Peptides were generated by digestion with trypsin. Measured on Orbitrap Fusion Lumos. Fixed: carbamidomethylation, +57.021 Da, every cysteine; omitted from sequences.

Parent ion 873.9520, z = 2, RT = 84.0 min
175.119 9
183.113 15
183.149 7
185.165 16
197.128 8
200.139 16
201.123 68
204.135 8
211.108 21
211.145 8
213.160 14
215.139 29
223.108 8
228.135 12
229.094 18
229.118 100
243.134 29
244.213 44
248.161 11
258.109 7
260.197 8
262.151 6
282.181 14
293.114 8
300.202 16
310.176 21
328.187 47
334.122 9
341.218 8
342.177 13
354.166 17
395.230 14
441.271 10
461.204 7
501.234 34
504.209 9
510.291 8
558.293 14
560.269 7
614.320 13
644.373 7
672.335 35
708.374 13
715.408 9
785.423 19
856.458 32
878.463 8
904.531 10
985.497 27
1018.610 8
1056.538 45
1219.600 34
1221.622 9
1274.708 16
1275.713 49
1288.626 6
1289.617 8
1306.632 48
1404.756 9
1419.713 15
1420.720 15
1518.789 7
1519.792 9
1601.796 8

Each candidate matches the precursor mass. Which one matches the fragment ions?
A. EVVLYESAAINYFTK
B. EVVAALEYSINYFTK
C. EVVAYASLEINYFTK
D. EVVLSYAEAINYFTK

Final answer: D, EVVLSYAEAINYFTK.

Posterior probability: 0.99
Fragment ions: 229.118 is b2+, 201.123 is a2+, 1306.632 is y11+, 328.187 is b3+, 1056.538 is y9+, 672.335 is y5+, 1219.600 is y10+, 856.458 is y7+, 985.497 is y8+, 310.176 is b3-H2O+, 211.108 is b2-H2O+, 785.423 is y6+, 200.139 is int(IN-CO), 185.165 is int(VL-CO), 1420.720 is y12+ isotope, 1419.713 is y12+, 395.230 is y3+, 558.293 is y4+, 213.160 is int(VL), 228.135 is int(IN), 248.161 is y2+, 441.271 is b4+, 1519.792 is y13+ isotope, 1289.617 is y11-NH3+, 510.291 is b5-H2O+, 1518.789 is y13+, 1288.626 is y11-H2O+